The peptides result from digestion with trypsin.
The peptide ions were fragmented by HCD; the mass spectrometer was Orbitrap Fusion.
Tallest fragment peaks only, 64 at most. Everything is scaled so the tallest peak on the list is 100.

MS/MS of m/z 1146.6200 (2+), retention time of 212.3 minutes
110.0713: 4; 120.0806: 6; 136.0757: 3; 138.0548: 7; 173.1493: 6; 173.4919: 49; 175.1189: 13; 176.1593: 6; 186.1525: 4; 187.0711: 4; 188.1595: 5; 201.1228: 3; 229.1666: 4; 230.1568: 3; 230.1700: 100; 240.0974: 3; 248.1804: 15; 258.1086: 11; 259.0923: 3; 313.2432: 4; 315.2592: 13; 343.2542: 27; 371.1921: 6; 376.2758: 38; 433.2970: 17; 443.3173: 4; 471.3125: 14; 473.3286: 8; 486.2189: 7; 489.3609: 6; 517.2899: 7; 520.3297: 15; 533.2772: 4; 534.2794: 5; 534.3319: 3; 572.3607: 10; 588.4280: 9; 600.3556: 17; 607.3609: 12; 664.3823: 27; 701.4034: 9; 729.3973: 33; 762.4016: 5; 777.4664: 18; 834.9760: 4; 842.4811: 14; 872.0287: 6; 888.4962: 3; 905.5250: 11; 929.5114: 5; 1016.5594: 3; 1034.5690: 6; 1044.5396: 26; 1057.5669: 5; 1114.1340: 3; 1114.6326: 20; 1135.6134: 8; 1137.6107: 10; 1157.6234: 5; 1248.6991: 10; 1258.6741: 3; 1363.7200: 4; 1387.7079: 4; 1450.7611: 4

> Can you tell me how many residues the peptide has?
Its length is 17 residues.

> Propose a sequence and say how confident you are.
{"(tmt)-LQEEISDLTEQLGSSGK(tmt)": 0.99}

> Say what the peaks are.
- cleaved tag, 230.17
- y1, 376.28
- b4, 729.40
- y5, 664.38
- b1, 343.25
- b7, 1044.54
- y6, 777.47
- b3, 600.36
- y2, 433.30
- y3, 520.33
- b2, 471.31
- b5, 842.48
- a1, 315.26
- y4, 607.36
- y7, 905.53
- int QE, 258.11
- p-H2O 2+, 1137.61
- a3, 572.36
- y10, 1248.70
- a4, 701.40
- y9, 1135.61
- y8, 1034.57
- int EQL, 371.19
- b8, 1157.62
- b6, 929.51
- y11, 1363.72
- b10, 1387.71
- a2, 443.32
- y12, 1450.76
- b9, 1258.67
- y7-NH3, 888.50
- int EE, 259.09
- y8-H2O, 1016.56
- int QE-H2O, 240.10
- int IS, 201.12

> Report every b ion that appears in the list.
b1, b2, b3, b4, b5, b6, b7, b8, b9 and b10.

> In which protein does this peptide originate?
Myosin-7 (MYH7, P79293), residues 1505 to 1521 (shared; other genes: 22).

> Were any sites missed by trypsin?
No missed sites.

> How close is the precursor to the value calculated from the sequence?
The theoretical value, m/z 1146.6204, yields a relative error of -0.3 ppm.